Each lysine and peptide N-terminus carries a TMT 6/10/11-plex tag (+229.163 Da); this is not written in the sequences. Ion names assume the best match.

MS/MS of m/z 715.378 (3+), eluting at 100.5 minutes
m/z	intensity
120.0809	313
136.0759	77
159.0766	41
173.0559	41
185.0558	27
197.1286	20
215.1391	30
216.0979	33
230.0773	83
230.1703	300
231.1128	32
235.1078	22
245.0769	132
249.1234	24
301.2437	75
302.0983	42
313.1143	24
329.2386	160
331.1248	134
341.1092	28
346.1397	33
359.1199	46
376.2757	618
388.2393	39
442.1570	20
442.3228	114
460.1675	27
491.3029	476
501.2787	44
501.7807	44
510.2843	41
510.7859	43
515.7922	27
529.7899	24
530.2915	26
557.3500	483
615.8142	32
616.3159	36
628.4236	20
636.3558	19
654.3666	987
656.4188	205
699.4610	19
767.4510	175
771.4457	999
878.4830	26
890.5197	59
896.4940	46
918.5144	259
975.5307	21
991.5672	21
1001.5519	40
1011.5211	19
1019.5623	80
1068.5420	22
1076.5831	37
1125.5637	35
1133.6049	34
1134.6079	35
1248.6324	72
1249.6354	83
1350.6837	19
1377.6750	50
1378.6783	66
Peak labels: immonium F = 120.0809 | immonium Y = 136.0759 | int TG = 159.0766 | int GD = 173.0559 | int TGG = 216.0979 | int GGD = 230.0773 | intact tag = 230.1703 | int FT-H2O = 231.1128 | int DE = 245.0769 | int FT = 249.1234 | a1 = 301.2437 | int GDE = 302.0983 | b1 = 329.2386 | int TGGD = 331.1248 | int GGDE = 359.1199 | y1 = 376.2757 | b2 = 442.3228 | y2 = 491.3029 | b3 = 557.3500 | a4 = 628.4236 | y3-H2O = 636.3558 | y3 = 654.3666 | b4 = 656.4188 | y4 = 767.4510 | b5 = 771.4457 | y5-H2O = 878.4830 | a6 = 890.5197 | y5 = 896.4940 | b6 = 918.5144 | a7 = 991.5672 | b7-H2O = 1001.5519 | y6 = 1011.5211 | b7 = 1019.5623 | y7 = 1068.5420 | b8 = 1076.5831 | y8 = 1125.5637 | b9 = 1133.6049 | b9+i = 1134.6079 | b10 = 1248.6324 | b10+i = 1249.6354 | b11 = 1377.6750 | b11+i = 1378.6783
What it could be:
- VIDVDFTGGDEIYDK, 99%
Elemental formula: C91[13C]8H152N18[15N]2O32; Theoretical neutral mass: 2143.1091 Da; Protein match: RH59310p (spidey, Q9W3N1); Residues: 106-120; Precursor neutral mass: 2143.112 Da; Order not fixed by the main ion series: none

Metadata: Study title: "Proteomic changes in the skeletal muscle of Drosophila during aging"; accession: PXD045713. The sample analysed here came from Drosophila melanogaster. The sample: run type: fraction series; strain: w1118; material: thorax (skeletal muscle), male; mixed conditions: age 1 week and 8 weeks; fraction: 12. Peptides were generated by digestion with trypsin. Spectra were acquired by HCD fragmentation; the instrument was Orbitrap Fusion.